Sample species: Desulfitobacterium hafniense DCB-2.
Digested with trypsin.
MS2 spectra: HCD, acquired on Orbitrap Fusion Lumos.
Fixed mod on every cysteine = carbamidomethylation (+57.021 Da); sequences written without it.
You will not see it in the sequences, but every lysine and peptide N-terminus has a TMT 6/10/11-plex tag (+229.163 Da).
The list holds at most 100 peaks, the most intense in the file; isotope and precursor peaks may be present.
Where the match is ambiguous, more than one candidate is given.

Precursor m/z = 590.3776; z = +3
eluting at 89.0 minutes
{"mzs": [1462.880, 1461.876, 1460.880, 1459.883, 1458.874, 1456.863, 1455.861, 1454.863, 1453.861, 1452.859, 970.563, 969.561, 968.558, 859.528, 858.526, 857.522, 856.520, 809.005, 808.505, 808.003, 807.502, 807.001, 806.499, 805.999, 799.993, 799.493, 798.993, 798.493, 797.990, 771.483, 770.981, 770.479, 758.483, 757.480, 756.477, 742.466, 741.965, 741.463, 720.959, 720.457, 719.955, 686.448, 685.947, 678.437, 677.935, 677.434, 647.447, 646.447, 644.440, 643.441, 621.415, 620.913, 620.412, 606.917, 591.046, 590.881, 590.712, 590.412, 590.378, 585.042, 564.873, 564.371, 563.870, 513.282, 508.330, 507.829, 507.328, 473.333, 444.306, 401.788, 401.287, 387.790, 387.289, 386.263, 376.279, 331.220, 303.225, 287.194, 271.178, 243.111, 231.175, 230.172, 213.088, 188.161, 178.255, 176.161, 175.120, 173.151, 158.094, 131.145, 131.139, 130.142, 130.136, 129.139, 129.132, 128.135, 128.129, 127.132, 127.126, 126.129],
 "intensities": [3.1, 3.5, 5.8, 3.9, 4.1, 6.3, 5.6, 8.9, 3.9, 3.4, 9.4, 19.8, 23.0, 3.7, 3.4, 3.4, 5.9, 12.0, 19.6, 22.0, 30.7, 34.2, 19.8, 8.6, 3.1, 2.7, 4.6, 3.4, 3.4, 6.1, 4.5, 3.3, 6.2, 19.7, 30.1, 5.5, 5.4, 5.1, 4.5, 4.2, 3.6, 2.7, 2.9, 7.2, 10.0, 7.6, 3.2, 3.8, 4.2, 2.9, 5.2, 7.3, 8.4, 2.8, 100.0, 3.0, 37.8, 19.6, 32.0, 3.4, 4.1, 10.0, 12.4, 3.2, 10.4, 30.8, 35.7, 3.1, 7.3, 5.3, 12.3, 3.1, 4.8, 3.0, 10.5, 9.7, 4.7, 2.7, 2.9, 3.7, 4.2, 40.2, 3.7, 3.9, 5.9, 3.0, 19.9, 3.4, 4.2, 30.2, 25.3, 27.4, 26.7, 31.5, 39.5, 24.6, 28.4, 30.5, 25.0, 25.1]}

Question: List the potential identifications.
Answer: TLKPDLLNQIR
Reliability: 99%

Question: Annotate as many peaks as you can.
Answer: whole tag = 230.172 | tag reporter = 129.132 | p+++ M+1 = 590.712 | b5++ = 507.328 | p+++ = 590.378 | tag reporter = 129.139 | b5++ M+1 = 507.829 | tag reporter = 127.132 | tag reporter = 131.145 | y6 = 756.477 | tag reporter = 128.129 | tag reporter = 130.142 | tag reporter = 130.136 | tag reporter = 131.139 | tag reporter = 126.129 | tag reporter = 127.126 | tag reporter = 128.135 | y8 = 968.558 | y1 = 175.120 | y8 M+1 = 969.561 | y6 M+1 = 757.480 | b6++ = 563.870 | b3++ = 401.287 | b5++ M+2 = 508.330 | b6++ M+1 = 564.371 | b8++ M+1 = 677.935 | b1 = 331.220 | y8 M+2 = 970.563 | b7++ = 620.412 | b8++ = 677.434 | b7++ M+1 = 620.913 | b2 = 444.306 | b8++ M+2 = 678.437 | y6 M+2 = 758.483 | b9++ M+2 = 742.466 | b9++ M+1 = 741.965 | b3++ M+1 = 401.788 | b7++ M+2 = 621.415 | b9++ = 741.463 | a1 = 303.225 | y10++ M+2 = 720.959 | y10++ M+1 = 720.457 | whole tag M+1 = 231.175 | y1-NH3 = 158.094 | b6++ M+2 = 564.873 | y10++ = 719.955 | y4-NH3 = 513.282 | y2-NH3 = 271.178

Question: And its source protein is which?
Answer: Putative pyruvate, phosphate dikinase regulatory protein (Dhaf_4252, B8FUI8), residues 198 to 208.

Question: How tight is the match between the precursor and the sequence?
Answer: The theoretical m/z is 590.3732, which gives an error of +7.5 ppm.

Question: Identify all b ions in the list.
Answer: b1, b2, b3, b5, b6, b7, b8 and b9.